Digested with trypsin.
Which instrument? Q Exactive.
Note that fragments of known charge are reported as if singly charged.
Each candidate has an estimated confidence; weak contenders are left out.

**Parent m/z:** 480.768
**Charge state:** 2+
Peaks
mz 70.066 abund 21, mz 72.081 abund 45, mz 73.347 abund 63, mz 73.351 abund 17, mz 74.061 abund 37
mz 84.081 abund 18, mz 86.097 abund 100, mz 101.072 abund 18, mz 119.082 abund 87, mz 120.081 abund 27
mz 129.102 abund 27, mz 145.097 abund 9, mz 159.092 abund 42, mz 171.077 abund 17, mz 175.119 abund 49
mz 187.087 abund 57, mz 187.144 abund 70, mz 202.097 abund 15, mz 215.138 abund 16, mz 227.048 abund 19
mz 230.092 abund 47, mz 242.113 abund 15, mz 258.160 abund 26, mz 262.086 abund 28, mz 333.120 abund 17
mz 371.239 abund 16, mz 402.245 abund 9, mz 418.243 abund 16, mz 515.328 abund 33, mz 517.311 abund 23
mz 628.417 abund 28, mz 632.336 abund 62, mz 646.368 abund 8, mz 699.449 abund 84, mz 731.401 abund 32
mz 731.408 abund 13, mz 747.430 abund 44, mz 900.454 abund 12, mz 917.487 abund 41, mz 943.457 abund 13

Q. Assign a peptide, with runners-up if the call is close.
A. TC[+57.0215]ALINLR
Certainty: 99%

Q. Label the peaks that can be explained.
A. 86.10 imm. L/I, 699.45 y6, 175.12 y1, 74.06 a1, 515.33 y4, 262.09 b2, 628.42 y5, 333.12 b3, 402.25 y3